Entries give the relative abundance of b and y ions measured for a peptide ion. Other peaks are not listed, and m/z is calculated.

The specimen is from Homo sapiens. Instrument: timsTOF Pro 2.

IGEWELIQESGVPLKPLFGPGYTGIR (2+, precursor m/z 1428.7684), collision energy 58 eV
(666.3569,44) (y6);
(728.3614,82) (b6);
(763.4097,100) (y7);
(820.4312,46) (y8);
(1177.6365,39) (y11)

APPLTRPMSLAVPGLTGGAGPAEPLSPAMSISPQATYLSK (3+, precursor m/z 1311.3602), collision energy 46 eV
(568.3182,100) (b11 2+);
(907.4883,56) (y8);
(994.5204,14) (y9);
(1007.0511,55) (b22 2+);
(1071.5724,77) (b23 2+);
(1135.6293,80) (b11);
(1234.6976,65) (b12);
(1349.6914,98) (y28 2+);
(1369.7220,88) (b29 2+);
(1434.7443,14) (y30 2+);
(1493.7668,77) (y14);
(1580.7988,55) (y15)

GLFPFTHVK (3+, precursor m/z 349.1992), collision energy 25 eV
(246.1812,51) (y2);
(383.2401,100) (y3);
(484.2878,32) (y4);
(631.3562,19) (y5);
(728.4090,99) (y6)

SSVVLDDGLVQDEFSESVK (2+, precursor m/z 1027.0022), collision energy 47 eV
(274.1397,58) (b3);
(333.2133,61) (y3);
(373.2082,65) (b4);
(462.2558,58) (y4);
(486.2922,91) (b5);
(549.2878,62) (y5);
(601.3192,68) (b6);
(696.3563,80) (y6);
(716.3461,31) (b7);
(773.3676,58) (b8);
(825.3989,50) (y7);
(886.4517,53) (b9);
(940.4258,39) (y8);
(985.5201,45) (b10);
(1068.4844,100) (y9);
(1113.5786,50) (b11);
(1167.5529,37) (y10);
(1280.6368,29) (y11);
(1337.6583,37) (y12);
(1357.6482,27) (b13);
(1452.6853,39) (y13);
(1567.7123,50) (y14);
(1680.7963,26) (y15)

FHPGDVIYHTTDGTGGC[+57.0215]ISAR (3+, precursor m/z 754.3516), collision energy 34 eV
(285.1346,25) (b2);
(554.2358,13) (b5);
(584.2827,28) (b10 2+);
(606.3028,11) (y5);
(634.8066,37) (b11 2+);
(663.3243,19) (y6);
(692.3200,58) (b12 2+);
(720.3458,20) (y7);
(720.8307,20) (b13 2+);
(748.3334,17) (y14 2+);
(766.3882,10) (b7);
(804.8754,26) (y15 2+);
(821.3934,15) (y8);
(854.4096,31) (y16 2+);
(878.4149,17) (y9);
(908.3914,43) (b17 2+);
(929.4516,32) (b8);
(988.9601,100) (y19 2+);
(993.4418,12) (y10);
(1094.4895,3) (y11);
(1195.5372,13) (y12);
(1332.5961,23) (y13)

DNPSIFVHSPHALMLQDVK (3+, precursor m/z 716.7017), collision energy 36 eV
(230.0771,17) (b2);
(246.1812,17) (y2);
(327.1299,48) (b3);
(361.2082,32) (y3);
(414.1619,37) (b4);
(459.2599,30) (y8 2+);
(489.2668,21) (y4);
(499.2405,30) (b9 2+);
(527.2460,55) (b5);
(527.7893,31) (y9 2+);
(576.3157,36) (y10 2+);
(602.3508,30) (y5);
(616.2964,34) (b11 2+);
(619.8317,61) (y11 2+);
(651.8149,28) (b12 2+);
(674.3144,31) (b6);
(688.3612,63) (y12 2+);
(708.3569,33) (b13 2+);
(733.3913,35) (y6);
(737.8954,68) (y13 2+);
(773.3828,19) (b7);
(773.8772,25) (b14 2+);
(811.4296,65) (y14 2+);
(830.4193,33) (b15 2+);
(846.4753,23) (y7);
(867.9716,39) (y15 2+);
(894.4485,34) (b16 2+);
(910.4418,18) (b8);
(911.4876,100) (y16 2+);
(917.5125,18) (y8);
(951.9620,28) (b17 2+);
(960.0140,66) (y17 2+);
(997.4738,29) (b9);
(1001.4962,32) (b18 2+);
(1054.5714,12) (y9);
(1094.5265,10) (b10);
(1151.6241,51) (y10);
(1231.5854,10) (b11);
(1238.6561,12) (y11);
(1375.7151,9) (y12);
(1474.7834,18) (y13);
(1621.8519,7) (y14)

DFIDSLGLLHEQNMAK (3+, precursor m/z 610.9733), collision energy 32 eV
(218.1499,25) (y2);
(263.1026,21) (b2);
(376.1867,23) (b3);
(463.2333,19) (y4);
(491.2137,21) (b4);
(542.2844,30) (y9 2+);
(570.7952,19) (y10 2+);
(591.2919,36) (y5);
(620.8140,18) (b11 2+);
(627.3372,42) (y11 2+);
(670.8532,78) (y12 2+);
(720.3345,12) (y6);
(728.3666,100) (y13 2+);
(748.3512,20) (b7);
(784.9087,67) (y14 2+);
(857.3934,33) (y7);
(970.4775,21) (y8);
(1083.5615,8) (y9);
(1140.5830,9) (y10);
(1240.6208,25) (b11);
(1340.6991,17) (y12)

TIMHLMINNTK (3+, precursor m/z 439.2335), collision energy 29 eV
(215.1390,49) (b2);
(362.2034,60) (y3);
(364.1851,37) (b6 2+);
(476.2463,40) (y4);
(477.7486,73) (b8 2+);
(483.2384,46) (b4);
(485.7606,78) (y8 2+);
(551.2808,7) (y9 2+);
(589.3304,51) (y5);
(596.3225,43) (b5);
(720.3709,29) (y6);
(727.3630,37) (b6);
(833.4550,100) (y7);
(954.4899,51) (b8);
(970.5139,29) (y8)

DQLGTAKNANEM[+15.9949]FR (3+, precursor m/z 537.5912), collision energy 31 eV
(356.6578,100) (y5 2+);
(414.1983,51) (b4);
(450.2327,73) (b9 2+);
(515.2460,49) (b5);
(598.2654,36) (y4);
(684.3405,71) (y12 2+);
(748.3698,70) (y13 2+);
(899.4581,36) (b9)

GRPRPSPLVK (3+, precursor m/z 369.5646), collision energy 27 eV
(214.1299,64) (b2);
(246.1812,59) (y2);
(311.1826,64) (b3);
(326.1879,97) (b6 2+);
(374.7143,85) (b7 2+);
(431.2563,100) (b8 2+);
(447.2820,82) (y8 2+);
(456.3181,62) (y4);
(467.2837,66) (b4);
(480.7905,56) (b9 2+);
(640.4028,42) (y6);
(748.4213,39) (b7);
(861.5054,23) (b8)

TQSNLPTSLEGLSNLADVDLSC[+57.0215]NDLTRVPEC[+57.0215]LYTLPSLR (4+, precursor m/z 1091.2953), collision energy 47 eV
(431.1885,92) (b4);
(544.2725,97) (b5);
(829.4050,70) (b8);
(942.4891,89) (b9);
(1071.5317,72) (b10);
(1104.0510,25) (y18 2+);
(1261.6226,100) (y21 2+);
(1348.6930,75) (y11)

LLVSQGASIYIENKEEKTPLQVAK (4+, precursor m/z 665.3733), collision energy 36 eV
(317.2183,84) (y3);
(442.7818,76) (y8 2+);
(507.3031,100) (y9 2+);
(541.3344,7) (b5);
(571.8244,51) (y10 2+);
(598.3559,40) (b6);
(635.8719,76) (y11 2+);
(655.4138,58) (y6);
(692.8934,83) (y12 2+);
(756.4250,55) (b8);
(756.4614,16) (y7);
(757.4147,79) (y13 2+);
(813.9567,20) (y14 2+);
(823.4434,62) (b15 2+);
(895.4883,70) (y15 2+);
(952.0304,30) (y16 2+);
(995.5464,60) (y17 2+);
(1059.5757,84) (y19 2+);
(1123.6050,63) (y20 2+);
(1142.6416,40) (y10);
(1167.1210,73) (y21 2+);
(1513.8220,50) (y13);
(1626.9061,31) (y14)

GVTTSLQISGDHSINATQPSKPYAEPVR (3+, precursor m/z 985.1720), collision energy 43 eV
(446.2245,42) (b5);
(559.3086,21) (b6);
(686.8646,57) (y12 2+);
(687.3672,50) (b7);
(779.4046,81) (y14 2+);
(800.4512,35) (b8);
(831.4359,100) (y7);
(947.9921,49) (y17 2+);
(997.9926,29) (b20 2+);
(1034.0164,56) (y19 2+);
(1059.5317,27) (b11);
(1077.5323,37) (y20 2+);
(1110.5664,5) (b22 2+);
(1134.0743,49) (y21 2+);
(1143.6157,50) (y10);
(1198.1036,54) (y22 2+);
(1254.6458,47) (y23 2+);
(1348.6855,42) (y25 2+)